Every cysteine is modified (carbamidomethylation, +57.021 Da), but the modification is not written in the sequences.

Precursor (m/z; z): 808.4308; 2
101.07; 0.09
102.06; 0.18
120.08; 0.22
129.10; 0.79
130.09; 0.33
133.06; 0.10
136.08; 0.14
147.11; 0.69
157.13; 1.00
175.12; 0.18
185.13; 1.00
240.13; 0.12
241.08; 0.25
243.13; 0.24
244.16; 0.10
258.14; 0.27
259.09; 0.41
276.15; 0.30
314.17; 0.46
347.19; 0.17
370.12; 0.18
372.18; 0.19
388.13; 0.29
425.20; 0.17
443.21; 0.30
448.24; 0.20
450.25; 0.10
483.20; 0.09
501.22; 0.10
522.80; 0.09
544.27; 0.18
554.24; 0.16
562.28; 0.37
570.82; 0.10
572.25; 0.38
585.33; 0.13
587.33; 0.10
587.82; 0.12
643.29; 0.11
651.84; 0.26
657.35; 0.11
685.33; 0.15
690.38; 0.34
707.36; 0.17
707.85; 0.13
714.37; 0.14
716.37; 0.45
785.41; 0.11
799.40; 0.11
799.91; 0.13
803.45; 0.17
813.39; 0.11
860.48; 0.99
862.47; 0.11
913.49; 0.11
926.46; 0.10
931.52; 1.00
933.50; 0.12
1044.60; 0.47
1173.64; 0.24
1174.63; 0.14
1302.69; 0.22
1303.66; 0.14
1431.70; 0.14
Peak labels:
y1 +K: 147.11
y2 +E: 276.15
y3 +A: 347.19
y4 +T: 448.24
y5 +N: 562.28
y6 +K: 690.38
y7 +L: 803.45
y8 +G: 860.48
y9 +A: 931.52
y10 +L: 1044.60
y10²⁺: 522.80
y11 +E: 1173.64
y11²⁺: 587.33
y12 +E: 1302.69
y12²⁺: 651.84
y13²⁺ +E: 716.37
b2 +AL: 185.13
b3 +E: 314.17
b4 +E: 443.21
b5 +E: 572.25
b6 +L: 685.33
b8 +AG: 813.39
y1-H2O: 129.10
y1-NH3: 130.09
y2-H2O: 258.14
y5-H2O: 544.27
y13-H2O²⁺: 707.36
y13-NH3²⁺: 707.85
b4-H2O: 425.20
b5-H2O: 554.24
a2: 157.13
a6: 657.35
parent-NH3²⁺: 799.91
EE-H2O internal: 241.08
LE internal: 243.13
EE internal: 259.09
EEE-H2O internal: 370.12
LEE internal: 372.18
EEE internal: 388.13
LEEE internal: 501.22
immonium E: 102.06
y11²⁺ 13C: 587.82
Ranking:
1. ALEEELAGLKNTAEK: secure
Modified residues: none
Chemical formula: C69H118N18O26
Theoretical neutral mass: 1614.8465 Da
Intensity explained: 84%
Protein: Structural maintenance of chromosomes protein 2 (SMC2, O95347)
Protein positions: 697-711
Measured neutral mass: 1614.847 Da
Residues whose order the peaks leave open: A1-L2

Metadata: Sample species: Homo sapiens. Sample conditions: strain: primary erythroid progenitor (CFU-E) cells; material: whole cell lysate; clinical group: healthy donor; treatment: unstimulated, growth factor deprived; method: label-free LC-MS/MS, Q Exactive. Digested with trypsin. Fragmented by HCD.